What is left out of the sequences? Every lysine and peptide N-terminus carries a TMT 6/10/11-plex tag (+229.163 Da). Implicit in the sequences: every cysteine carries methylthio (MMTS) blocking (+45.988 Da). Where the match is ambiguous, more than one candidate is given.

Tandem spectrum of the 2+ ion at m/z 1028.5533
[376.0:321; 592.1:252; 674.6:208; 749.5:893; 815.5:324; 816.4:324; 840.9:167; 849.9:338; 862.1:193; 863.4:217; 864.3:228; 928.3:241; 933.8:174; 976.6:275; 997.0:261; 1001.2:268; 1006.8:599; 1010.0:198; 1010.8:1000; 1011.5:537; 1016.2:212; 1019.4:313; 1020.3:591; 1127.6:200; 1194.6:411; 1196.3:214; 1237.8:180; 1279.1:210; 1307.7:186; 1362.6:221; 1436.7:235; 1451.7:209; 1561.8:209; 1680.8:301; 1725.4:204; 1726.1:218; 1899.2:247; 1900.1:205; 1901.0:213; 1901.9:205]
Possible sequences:
* CQLEINFNTLQTK (99%)
Modifications: only the fixed ones
Elemental formula: C84[13C]8H152N20[15N]2O26S2
Calculated monoisotopic mass: 2055.0899 Da
Mass error: +1.1 ppm
Intensity explained: 33%
Cleavages seen: 7 of 12
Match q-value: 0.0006
Explained peaks: y1+ at 376.0, a3+ at 592.1, b4+ at 749.5, b5+ at 862.1, y6+ at 933.8, b6+ at 976.6, precursor-H2O++ at 1019.4, y8+ at 1194.6, y9+ at 1307.7, y10+ at 1436.7, b10+ at 1451.7, b11-H2O+ at 1561.8, b12+ at 1680.8

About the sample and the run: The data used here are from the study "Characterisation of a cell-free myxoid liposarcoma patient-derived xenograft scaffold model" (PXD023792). Organism(s): Homo sapiens. Recorded for this sample: material: decellularised tumour scaffold; clinical group: myxoid liposarcoma. The enzyme used for digestion was trypsin. Instrument: Orbitrap Fusion, CID. Fragment tolerance: 0.5 m/z.